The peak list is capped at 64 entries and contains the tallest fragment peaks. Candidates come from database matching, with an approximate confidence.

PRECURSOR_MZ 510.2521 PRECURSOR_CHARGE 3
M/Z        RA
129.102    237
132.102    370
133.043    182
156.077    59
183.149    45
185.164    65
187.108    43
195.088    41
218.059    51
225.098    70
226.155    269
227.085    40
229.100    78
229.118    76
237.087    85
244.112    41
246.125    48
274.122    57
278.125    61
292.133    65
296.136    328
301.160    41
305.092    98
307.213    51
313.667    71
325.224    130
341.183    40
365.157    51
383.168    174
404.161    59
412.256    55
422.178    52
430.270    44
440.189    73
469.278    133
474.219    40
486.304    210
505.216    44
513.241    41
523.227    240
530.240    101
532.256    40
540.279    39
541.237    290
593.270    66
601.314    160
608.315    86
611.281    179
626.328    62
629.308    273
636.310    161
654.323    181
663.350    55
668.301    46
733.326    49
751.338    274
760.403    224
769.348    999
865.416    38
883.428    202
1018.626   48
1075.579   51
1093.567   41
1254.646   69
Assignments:
y1+ +L: 132.102
y2+ +C[+57.0215]: 292.133
y6+: 663.350
y7+ +P: 760.403
b3+ +TGH: 296.136
b4+ +S: 383.168
b5+ +G: 440.189
b6+ +T: 541.237
b7+ +L: 654.323
b8+ +D: 769.348
b11+ +PKV: 1093.567
y2-H2O+: 274.122
b3-H2O+: 278.125
b4-H2O+: 365.157
b5-H2O+: 422.178
b6-H2O+: 523.227
b7-H2O+: 636.310
b8-H2O+: 751.338
a6+: 513.241
a7+: 626.328
int. VS: 187.108
int. GH: 195.088
int. GC[+57.0215]: 218.059
int. HS: 225.098
int. PK: 226.155
int. LD: 229.118
int. SGC[+57.0215]: 305.092
int. PKV: 325.224
int. DPK: 341.183
int. VSGC[+57.0215]: 404.161
int. PKVS: 412.256
int. PKVSG: 469.278
int. PKVSGC[+57.0215]: 629.308
imm(C(cam)): 133.043
Hits:
#1 TGHSGTLDPKVSGC[+57.0215]L (99%)
Matched intensity: 69%
Source protein: Putative H/ACA ribonucleoprotein complex subunit 4 (dkc-1, O17919)
Position in protein: 106-120
Species: Caenorhabditis elegans

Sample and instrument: Sample: Caenorhabditis elegans. Conditions of this sample: strain: syp-4::ha(ie29); gfp::cosa-1(meIs8); genotype: HA-tagged SYP-4, GFP-tagged COSA-1; material: meiotic nuclei from germline; time: young adult (48 hours after L1); medium: peptone-enriched nematode growth medium with E. coli OP50; treatment: bait: anti-HA antibody (SYP-4::HA); extract: anti-HA immunoprecipitation, in-gel digestion. The enzyme used for digestion was chymotrypsin.